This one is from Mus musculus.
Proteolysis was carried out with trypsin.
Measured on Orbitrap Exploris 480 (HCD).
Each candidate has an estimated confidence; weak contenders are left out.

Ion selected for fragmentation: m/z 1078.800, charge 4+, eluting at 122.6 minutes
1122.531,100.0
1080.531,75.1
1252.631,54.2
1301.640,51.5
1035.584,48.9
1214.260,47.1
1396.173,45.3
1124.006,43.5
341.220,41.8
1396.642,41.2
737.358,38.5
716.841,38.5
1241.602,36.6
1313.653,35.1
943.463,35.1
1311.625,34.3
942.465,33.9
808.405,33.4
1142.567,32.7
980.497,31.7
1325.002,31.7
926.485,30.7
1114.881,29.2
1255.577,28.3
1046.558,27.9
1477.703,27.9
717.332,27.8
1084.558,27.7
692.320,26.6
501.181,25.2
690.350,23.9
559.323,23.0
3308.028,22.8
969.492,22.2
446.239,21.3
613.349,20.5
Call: LNLAFIANLFNKYPALHKPENQDIDWGALEGETREER
Confidence: 60%
Fragment assignments:
341.22: b3
446.24: int NLAF
559.32: b5
690.35: y5
716.84: y12(2+)
1114.88: y28(3+)
1214.26: y31(3+)
1311.63: y22(2+)